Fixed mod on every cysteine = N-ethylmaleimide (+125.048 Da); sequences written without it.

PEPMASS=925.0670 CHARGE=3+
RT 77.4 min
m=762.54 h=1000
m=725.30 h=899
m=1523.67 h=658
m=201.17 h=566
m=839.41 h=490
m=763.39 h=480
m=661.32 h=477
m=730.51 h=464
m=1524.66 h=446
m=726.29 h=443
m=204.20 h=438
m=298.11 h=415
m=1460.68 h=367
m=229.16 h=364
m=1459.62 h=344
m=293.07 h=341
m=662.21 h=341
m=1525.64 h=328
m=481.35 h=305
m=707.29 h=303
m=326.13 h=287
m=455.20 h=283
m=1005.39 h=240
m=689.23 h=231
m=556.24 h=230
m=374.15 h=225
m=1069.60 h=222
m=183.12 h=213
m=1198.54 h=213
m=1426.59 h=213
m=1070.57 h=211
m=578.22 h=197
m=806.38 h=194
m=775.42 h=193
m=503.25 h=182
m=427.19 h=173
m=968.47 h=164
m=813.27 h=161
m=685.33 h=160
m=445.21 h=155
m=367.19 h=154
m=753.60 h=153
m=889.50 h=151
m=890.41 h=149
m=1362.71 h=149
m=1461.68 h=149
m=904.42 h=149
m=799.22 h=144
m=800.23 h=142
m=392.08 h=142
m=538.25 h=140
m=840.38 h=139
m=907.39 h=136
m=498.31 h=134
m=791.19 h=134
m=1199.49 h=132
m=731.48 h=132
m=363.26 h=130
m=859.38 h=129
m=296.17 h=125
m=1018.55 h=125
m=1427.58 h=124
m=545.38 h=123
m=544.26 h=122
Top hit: EVYEGEVTELTPCETENPM(+15.99)GGYGK
Match probability: 0.99
Runners-up: n/a
Mods: oxidation on M19; Formula: C118H177N27O46S2; Theoretical neutral mass: 2772.1782 Da; Mass error: +0.3 ppm; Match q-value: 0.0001; Observed mass: 2772.179 Da; Residues the ladder does not order: E1-V2, E4-G5, E9-L10, P18-M19, G23-K24
Marked peaks:
201.17,a2+
204.20,y2+
229.16,b2+
363.26,y7++
367.19,y3+
374.15,b3-H2O+
392.08,b3+
481.35,y5+
503.25,b4-H2O+
578.22,b5+
689.23,b6-H2O+
707.29,b6+
725.30,y7+
726.29,y7+ isotope
762.54,y13++
806.38,b7+
813.27,y14++
839.41,y8+
840.38,y8+ isotope
889.50,b8-H2O+
907.39,b8+
968.47,y9+
1018.55,b9-H2O+
1069.60,y10+
1198.54,y11+
1199.49,y11+ isotope
1426.59,y12+
1427.58,y12+ isotope
1523.67,y13+
1524.66,y13+ isotope

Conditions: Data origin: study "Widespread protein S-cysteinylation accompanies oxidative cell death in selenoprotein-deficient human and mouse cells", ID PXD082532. Organisms in this study: Homo sapiens and Mus musculus. The sample: extract: in-gel tryptic digest. Enzymatic digestion was performed using trypsin. Instrument used: Orbitrap Fusion Lumos. Fragmentation used: HCD. MS2 resolution: low (0.5 m/z tolerance).